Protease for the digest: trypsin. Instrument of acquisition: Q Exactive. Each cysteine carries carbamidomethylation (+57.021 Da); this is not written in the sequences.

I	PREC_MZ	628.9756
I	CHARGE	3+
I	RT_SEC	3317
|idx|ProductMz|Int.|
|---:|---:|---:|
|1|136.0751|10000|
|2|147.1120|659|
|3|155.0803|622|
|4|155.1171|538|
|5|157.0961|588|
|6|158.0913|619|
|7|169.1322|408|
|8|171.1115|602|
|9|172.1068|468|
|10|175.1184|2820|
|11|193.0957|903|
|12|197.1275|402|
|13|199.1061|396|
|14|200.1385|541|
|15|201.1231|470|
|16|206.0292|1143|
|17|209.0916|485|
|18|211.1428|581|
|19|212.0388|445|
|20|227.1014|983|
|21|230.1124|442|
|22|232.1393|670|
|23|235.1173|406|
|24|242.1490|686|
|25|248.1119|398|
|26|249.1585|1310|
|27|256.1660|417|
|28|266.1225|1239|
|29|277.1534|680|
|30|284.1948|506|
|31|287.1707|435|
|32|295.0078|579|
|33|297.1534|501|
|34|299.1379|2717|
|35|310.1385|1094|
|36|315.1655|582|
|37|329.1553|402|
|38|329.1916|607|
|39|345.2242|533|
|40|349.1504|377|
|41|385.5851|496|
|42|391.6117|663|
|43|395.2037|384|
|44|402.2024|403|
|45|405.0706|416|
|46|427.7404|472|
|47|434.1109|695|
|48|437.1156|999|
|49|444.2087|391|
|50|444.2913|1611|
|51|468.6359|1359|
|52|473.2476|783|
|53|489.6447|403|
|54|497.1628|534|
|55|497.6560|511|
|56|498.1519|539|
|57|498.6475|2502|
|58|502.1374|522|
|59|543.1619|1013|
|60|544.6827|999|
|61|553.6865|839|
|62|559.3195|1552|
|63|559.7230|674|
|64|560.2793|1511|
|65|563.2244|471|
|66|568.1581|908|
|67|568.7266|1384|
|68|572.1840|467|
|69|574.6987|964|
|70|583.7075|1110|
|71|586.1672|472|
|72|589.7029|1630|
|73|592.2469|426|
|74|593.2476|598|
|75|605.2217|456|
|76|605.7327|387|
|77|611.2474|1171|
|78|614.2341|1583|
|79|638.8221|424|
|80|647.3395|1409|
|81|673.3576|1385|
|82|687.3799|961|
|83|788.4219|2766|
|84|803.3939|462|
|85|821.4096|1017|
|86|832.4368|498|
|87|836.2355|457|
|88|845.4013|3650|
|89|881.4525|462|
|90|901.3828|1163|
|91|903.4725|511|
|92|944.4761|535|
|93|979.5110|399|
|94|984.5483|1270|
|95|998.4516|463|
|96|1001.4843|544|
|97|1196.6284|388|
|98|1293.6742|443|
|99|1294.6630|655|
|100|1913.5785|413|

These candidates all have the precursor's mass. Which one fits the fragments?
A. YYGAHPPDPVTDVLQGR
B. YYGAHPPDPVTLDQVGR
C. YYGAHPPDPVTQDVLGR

It is C, YYGAHPPDPVTQDVLGR. Matched b and y ion counts: 11 for A, 11 for B and 14 for C.

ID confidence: high
Interpreted peaks:
175.1184	y1
232.1393	y2
345.2242	y3
444.2913	y4
559.3195	y5
687.3799	y6
788.4219	y7
984.5483	y9
1196.6284	y11
1293.6742	y12
647.3395	y12²⁺
592.2469	b5
901.3828	b8
998.4516	b9
158.0913	y1-NH3
638.8221	y12-NH3²⁺
299.1379	a2
266.1225	internal GAH
310.1385	internal PPD
444.2087	internal VTQD
136.0751	imm Y